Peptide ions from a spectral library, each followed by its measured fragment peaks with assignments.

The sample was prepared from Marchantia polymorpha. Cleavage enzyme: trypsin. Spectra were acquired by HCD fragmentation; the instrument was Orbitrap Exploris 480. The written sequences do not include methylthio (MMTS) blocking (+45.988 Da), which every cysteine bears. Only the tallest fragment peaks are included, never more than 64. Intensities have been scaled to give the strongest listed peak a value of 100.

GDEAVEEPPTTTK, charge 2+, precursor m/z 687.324
<peaks>
127.05[9]
130.05[2]
143.12[4] int. AV-CO
145.06[7] a2
147.11[2] y1
171.11[4] int. AV
173.06[29] b2
173.09[2] int. EA-CO
183.08[2] int. EA-H2O
199.11[2] int. PT
201.09[19] int. EA
201.12[2] int. VE-CO
227.10[2] int. EP
229.12[4] int. VE
245.08[3] int. DE
248.16[2] y2
254.15[2]
259.09[3] int. EE
272.12[2]
274.10[2] a3
282.14[3] int. EAV-H2O
284.09[4] b3-H2O
296.16[3] int. PPT
300.15[2] int. EAV
302.10[28] b3
309.12[2]
316.11[6] int. DEA
322.68[2] y6++
327.13[5]
328.11[2]
338.13[2] int. EEP-H2O
345.14[3] a4
349.21[5] y3
355.12[7] b4-H2O
356.15[4] int. EEP
373.13[25] b4
379.20[2]
397.21[3] int. PPTT
413.13[2]
426.20[2]
427.18[4]
444.21[3] a5
450.25[2] y4
454.19[1] b5-H2O
457.15[2]
472.20[4] b5
480.25[1]
484.17[2]
498.26[2] int. PPTTT
502.18[2]
516.27[5]
547.31[11] y5
582.32[2]
600.33[2]
601.25[2] b6
626.35[7] y6-H2O
644.36[100] y6
755.39[12] y7-H2O
773.40[12] y7
866.42[3]
884.43[9] y8-H2O
902.45[32] y8
1001.51[19] y9
1072.55[6] y10
</peaks>
Certainty: 99%

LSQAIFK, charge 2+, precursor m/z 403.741
<peaks>
120.08[23] imm(F)
125.11[7]
128.11[2]
129.10[23] y1-H2O
130.06[2]
130.09[15] y1-NH3
147.11[33] y1
155.08[3]
155.12[9]
157.08[4]
157.13[4] int. AI-CO
159.09[2]
172.11[3] int. QA-CO
173.13[43] a2
175.09[7]
175.12[4]
181.06[3]
182.09[5]
183.11[3] b2-H2O
185.13[7] int. AI
199.07[3]
200.10[14] int. QA
201.10[4]
201.12[18] b2
216.10[29] int. SQ
226.08[2]
228.11[3]
233.16[3]
246.12[5]
269.12[5] int. SQA-H2O
270.11[4]
276.17[10] y2-H2O
287.11[2]
287.13[76] int. SQA
294.18[79] y2
294.68[7]
296.16[4]
297.12[6]
311.17[3] b3-H2O
313.19[13] int. QAI
329.18[3] b3
332.20[2] int. AIF
372.22[14] a4
382.21[4] b4-H2O
383.19[2] b4-NH3
394.68[2]
400.22[25] b4
407.26[20] y3
434.20[4]
442.24[3]
460.26[2] int. QAIF
478.30[33] y4
519.29[3]
533.25[8]
547.29[3]
588.35[10]
589.33[20] y5-NH3
604.28[6]
606.36[22] y5
612.28[3]
675.38[6] y6-H2O
676.37[6] y6-NH3
693.39[100] y6
703.38[5]
</peaks>
Certainty: 99%